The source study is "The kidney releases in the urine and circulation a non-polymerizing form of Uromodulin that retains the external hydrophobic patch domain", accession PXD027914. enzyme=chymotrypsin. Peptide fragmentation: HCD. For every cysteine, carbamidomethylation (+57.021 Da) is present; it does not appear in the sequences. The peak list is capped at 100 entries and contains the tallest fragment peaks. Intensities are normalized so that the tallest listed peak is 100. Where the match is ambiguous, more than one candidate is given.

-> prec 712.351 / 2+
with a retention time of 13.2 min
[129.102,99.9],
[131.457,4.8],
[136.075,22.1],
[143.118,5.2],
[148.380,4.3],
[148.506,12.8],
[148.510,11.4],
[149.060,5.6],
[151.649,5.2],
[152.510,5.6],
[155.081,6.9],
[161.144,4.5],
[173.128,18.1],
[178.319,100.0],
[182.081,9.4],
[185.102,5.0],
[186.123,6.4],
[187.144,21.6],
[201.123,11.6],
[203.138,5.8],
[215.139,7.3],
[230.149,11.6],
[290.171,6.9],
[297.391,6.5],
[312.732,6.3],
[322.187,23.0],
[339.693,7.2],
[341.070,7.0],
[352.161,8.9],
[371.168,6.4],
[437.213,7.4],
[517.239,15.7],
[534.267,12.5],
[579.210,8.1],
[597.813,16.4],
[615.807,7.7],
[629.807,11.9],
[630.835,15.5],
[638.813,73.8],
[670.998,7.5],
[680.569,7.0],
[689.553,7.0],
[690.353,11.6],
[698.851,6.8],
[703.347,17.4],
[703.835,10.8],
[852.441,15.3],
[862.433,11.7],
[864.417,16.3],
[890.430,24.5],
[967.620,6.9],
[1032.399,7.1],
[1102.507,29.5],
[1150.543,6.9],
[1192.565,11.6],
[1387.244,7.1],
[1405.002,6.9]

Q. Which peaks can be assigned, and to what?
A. 322.19 (y(2)+ +RF), 437.21 (y(3)+ +D), 534.27 (y(4)+ +P), 690.35 (y(6)+ +GV), 864.42 (y(8)+ +SS), 890.43 (b(9)+), 1102.51 (b(11)+ +PD), 629.81 (b(12)++ +R), 517.24 (y(4)-NH3+), 862.43 (a(9)+), 703.35 (p-H2O++), 703.84 (p-NH3++)

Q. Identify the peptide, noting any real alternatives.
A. STNTRSSGVPDRF
Confidence: 0.99
Alternatives: -

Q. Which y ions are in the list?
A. y2, y3, y4, y6 and y8.